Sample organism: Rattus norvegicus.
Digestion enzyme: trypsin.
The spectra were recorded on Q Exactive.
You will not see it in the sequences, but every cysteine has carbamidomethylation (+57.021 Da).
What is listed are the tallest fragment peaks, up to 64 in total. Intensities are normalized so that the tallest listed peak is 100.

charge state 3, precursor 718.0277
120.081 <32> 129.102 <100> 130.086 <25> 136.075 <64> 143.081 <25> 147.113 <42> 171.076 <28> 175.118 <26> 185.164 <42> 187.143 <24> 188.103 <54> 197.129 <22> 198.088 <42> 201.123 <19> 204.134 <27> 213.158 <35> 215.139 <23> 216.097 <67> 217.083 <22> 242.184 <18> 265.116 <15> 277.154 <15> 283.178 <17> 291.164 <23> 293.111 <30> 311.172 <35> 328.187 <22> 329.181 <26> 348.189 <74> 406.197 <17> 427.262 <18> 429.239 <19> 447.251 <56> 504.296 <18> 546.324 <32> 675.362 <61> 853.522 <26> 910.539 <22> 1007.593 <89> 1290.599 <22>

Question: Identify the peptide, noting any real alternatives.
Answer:
1. NTIYELKDDTGNIEVVGSGK (0.99)

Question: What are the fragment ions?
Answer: y1-H2O+ 129.102, y1-NH3+ 130.086, Y immonium 136.075, y1+ 147.113, internal TI-CO 187.143, a2+ 188.103, internal TI-H2O 197.129, b2-H2O+ 198.088, y2+ 204.134, internal TI 215.139, b2+ 216.097, internal DT 217.083, internal LK 242.184, internal YE-CO 265.116, internal IY 277.154, y3+ 291.164, internal YE 293.111, b3-H2O+ 311.172, internal EVV 328.187, b3+ 329.181, y4+ 348.189, internal IYE 406.197, y5-H2O+ 429.239, y5+ 447.251, y6+ 546.324, y7+ 675.362, y13+ 1290.599

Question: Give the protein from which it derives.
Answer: Interferon activated gene 204 (Mnda, Q5U2R8), residues 345 to 364.

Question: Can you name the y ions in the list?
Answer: y1, y2, y3, y4, y5, y6, y7 and y13.